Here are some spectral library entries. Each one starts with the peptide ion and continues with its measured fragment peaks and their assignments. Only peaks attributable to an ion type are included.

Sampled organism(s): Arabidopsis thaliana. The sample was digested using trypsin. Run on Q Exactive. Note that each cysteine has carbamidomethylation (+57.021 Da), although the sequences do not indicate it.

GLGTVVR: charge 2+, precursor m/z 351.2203
143.119 95 a2+
158.093 4 y1-NH3+
159.078 2 internal GT
171.114 16 b2+
173.129 2 internal TV-CO
175.120 23 y1+
199.146 1 internal VV
201.125 2 internal TV
228.135 2 b3+
257.162 13 y2-NH3+
274.189 5 y2+
313.703 2 y6-H2O++
342.215 6 precursor-H2O++
356.231 2 y3-NH3+
373.258 12 y3+
474.306 9 y4+
513.317 22 y5-H2O+
531.328 100 y5+
Confidence in the match: fairly confident, 95%